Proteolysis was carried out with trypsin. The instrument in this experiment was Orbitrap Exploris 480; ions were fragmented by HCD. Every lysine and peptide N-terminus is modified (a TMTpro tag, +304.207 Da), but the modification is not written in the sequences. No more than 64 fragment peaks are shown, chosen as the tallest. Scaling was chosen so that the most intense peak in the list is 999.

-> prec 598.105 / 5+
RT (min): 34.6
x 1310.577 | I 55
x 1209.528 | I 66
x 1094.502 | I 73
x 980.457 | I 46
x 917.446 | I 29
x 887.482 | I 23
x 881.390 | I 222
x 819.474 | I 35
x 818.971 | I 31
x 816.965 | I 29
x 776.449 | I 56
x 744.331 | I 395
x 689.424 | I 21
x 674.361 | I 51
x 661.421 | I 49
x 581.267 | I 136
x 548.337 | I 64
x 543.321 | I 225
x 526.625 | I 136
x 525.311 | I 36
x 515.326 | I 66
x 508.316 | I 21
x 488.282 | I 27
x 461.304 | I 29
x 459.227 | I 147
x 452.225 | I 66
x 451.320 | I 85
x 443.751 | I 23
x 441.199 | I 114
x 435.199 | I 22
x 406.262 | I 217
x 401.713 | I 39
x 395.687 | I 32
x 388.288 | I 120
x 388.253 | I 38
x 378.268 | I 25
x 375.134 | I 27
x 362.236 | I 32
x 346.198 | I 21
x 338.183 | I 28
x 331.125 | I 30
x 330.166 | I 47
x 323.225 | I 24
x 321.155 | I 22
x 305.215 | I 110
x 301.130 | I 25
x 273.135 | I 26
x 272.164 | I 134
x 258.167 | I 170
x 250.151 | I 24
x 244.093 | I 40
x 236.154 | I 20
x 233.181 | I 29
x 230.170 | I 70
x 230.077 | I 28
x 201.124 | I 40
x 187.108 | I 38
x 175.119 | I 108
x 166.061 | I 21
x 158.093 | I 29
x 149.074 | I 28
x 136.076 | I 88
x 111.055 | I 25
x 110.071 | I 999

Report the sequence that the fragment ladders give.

Given a precursor m/z of 598.105 and a charge of 5+, the neutral mass equals 2985.489 Da.

y series | from C-terminus | start H2O + H+ (19.018):
y1 175.119: +156.101 = R
y2 338.183: +163.064 = Y
y3 452.225: +114.042 = N
y4 581.267: +129.042 = E
y5 744.331: +163.064 = Y
y6 881.390: +137.059 = H
y7 980.457: +99.067 = V
y8 1094.502: +114.045 = N
y9 1209.528: +115.026 = maybe D
y10 1310.577: +101.049 = T
Final y -> MH+: 1675.92 = a gap (residues unknown)

b series | from N-terminus | start H+ (1.007):
b1 406.262: +405.255 = T with the terminal +304.21
b2 543.321: +137.059 = H
b3 674.361: +131.040 = M
b5 917.446: +243.085 = possibly D + Q, or E + N, or G + W (order not shown)

b 917.446 plus y 1310.577 differs from the neutral mass plus two protons by 759.48 = a gap (residues unknown)

Partial sequence: THM{243.085}{759.48}T{115.026}NVHYENYR.

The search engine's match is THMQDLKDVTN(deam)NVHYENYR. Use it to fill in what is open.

243.085 = QD (calculated 243.086)
759.48 = LK(tmtpro)DV (calculated 759.482)
115.026 = N(deam) (calculated 115.027)
Calculated mass 2985.490 Da; observed 2985.489 Da.

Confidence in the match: probable
Could also be: THMQDLKDVTNN(deam)VHYENYR (outside chance)
Peak assignments for the leading candidate: 110.071: H immonium, 744.331: y5+, 543.321: b2+, 881.390: y6+, 406.262: b1+, 459.227: b5++, 526.625: b8+++, 581.267: y4+, 272.164: b2++, 441.199: y6++, 305.215: tag ion, 175.119: y1+, 136.076: Y immonium, 1094.502: y8+, 1209.528: y9+, 452.225: y3+, 515.326: a2+, 548.337: internal KD, 776.449: internal DLKD, 1310.577: y10+, 674.361: b3+, 661.421: internal DLK, 980.457: y7+, 201.124: internal VT, 244.093: internal QD, 401.713: b4++, 525.311: b2-H2O+, 331.125: internal TN(deam)N, 158.093: y1-NH3+, 917.446: b5+, 338.183: y2+, 230.077: internal N(deam)N, 488.282: b7+++, 375.134: internal MQD, 273.135: internal HY-CO, 301.130: internal HY, 378.268: a1+, 435.199: y3-NH3+, 321.155: y2-NH3+